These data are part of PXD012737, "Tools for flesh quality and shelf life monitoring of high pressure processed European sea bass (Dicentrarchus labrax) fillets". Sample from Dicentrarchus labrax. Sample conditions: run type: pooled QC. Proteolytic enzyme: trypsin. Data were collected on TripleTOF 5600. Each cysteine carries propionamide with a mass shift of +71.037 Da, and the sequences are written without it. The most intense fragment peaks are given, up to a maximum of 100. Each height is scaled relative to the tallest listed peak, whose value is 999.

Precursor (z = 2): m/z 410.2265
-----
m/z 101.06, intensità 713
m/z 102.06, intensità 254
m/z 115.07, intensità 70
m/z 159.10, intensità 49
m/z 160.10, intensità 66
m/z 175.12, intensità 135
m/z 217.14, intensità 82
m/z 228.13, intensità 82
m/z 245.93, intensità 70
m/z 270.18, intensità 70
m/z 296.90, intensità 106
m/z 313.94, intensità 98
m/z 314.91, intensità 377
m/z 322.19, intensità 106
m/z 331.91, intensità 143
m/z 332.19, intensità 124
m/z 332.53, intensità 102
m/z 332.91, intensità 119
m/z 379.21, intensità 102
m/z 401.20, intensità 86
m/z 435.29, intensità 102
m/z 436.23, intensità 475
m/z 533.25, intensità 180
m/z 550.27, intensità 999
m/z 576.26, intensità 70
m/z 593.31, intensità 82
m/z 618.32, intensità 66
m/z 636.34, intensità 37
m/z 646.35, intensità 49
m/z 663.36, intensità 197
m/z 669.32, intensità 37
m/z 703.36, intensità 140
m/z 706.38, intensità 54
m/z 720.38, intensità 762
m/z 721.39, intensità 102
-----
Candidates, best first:
- VGINGFGR, probability 0.99
Formula: C36H58N12O10
Monoisotopic mass: 818.4399 Da
Bonds covered: 5 of 7
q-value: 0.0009
Measured neutral mass: 818.438 Da
Annotation:
| m/z | ion |
|---|---|
| 270.18 | b3 |
| 379.21 | y3 |
| 436.23 | y4 |
| 533.25 | y5-17 |
| 550.27 | y5 |
| 663.36 | y6 |
| 703.36 | y7-17 |
| 720.38 | y7 |